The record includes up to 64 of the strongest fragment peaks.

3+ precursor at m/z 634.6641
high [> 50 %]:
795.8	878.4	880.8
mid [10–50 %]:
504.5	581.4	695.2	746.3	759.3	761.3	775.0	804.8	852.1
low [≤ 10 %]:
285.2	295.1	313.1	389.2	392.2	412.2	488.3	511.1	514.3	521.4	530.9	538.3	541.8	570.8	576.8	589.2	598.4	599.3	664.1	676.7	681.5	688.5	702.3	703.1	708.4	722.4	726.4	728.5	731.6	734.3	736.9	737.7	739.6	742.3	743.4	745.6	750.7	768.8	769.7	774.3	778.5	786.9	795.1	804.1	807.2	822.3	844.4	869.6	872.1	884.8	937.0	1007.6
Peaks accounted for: 1007.6 (y8), 504.5 (y8++), 681.5 (y11++), 746.3 (y12++), 795.8 (y13++), 852.1 (y14++), 880.8 (y15++), 313.1 (b4), 412.2 (b5), 761.3 (b14++), 804.8 (b15++), 878.4 (b16++), 581.4 (y15-H2O+++)
Sequences that fit:
1. AAGLVEKPEPPRQFSFE	99%
Mods: none
Monoisotopic mass: 1900.9683 Da
Error: +1.1 ppm
Share of listed intensity explained: 58%
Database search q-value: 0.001
Taxon: Schizosaccharomyces pombe
Neutral mass: 1900.970 Da
Order not shown by the fragments: K7-E9, P10-F14

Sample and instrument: The sample was sourced from Schizosaccharomyces pombe OY26. Experimental condition: strain: oy26; material: whole cell lysate; extract: in-gel digest with GluC. Digestion protease: Glu-C. The measurements used LTQ Orbitrap Elite as the mass spectrometer and CID for fragmentation. Fragment masses are of low resolution, good to about 0.5 m/z.